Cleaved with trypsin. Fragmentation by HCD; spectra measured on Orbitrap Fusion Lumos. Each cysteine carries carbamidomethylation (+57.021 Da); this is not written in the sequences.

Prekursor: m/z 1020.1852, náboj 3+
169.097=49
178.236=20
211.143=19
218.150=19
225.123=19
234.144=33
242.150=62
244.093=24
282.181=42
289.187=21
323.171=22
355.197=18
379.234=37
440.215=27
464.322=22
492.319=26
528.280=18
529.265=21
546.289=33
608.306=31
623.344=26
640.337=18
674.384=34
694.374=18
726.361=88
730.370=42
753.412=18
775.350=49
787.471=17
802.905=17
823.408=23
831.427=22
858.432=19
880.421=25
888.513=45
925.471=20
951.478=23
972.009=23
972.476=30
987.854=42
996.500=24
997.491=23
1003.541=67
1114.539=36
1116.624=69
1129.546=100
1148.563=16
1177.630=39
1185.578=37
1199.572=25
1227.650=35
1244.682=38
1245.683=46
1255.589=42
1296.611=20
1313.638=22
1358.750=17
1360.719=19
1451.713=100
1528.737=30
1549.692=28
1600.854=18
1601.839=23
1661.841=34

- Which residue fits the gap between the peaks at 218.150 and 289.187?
  Gap of 71.037 observed, consistent with residue mass 71.037 for alanine (A).

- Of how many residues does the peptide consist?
  The peptide has 28 residues.

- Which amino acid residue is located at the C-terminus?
  Residue: lysine (K).

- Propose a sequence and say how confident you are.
  LQES(+79.97)PAPEKGEVLGDALQLDTLKQEAAK, 99%

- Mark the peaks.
  218.150	y2
225.123	b2-NH3
242.150	b2
244.093	int GDA
289.187	y3
355.197	int PEK
440.215	b4-H3PO4
528.280	y5-H2O
529.265	y5-NH3
546.289	y5
608.306	b6-H3PO4
674.384	y6
787.471	y7
888.513	y8
1003.541	y9
1116.624	y10
1148.563	b11-H3PO4
1227.650	y11-NH3
1244.682	y11
1245.683	y11 M+1
1360.719	b13-H3PO4
1600.854	y15
Probably mixed in: GIVDQSQQAYQEAFEISK/2 at m/z 1021.00, with y2 234.144, y5 623.344, y6 694.374, y8 951.478, y9 1114.539, y10 1185.578, y11 1313.638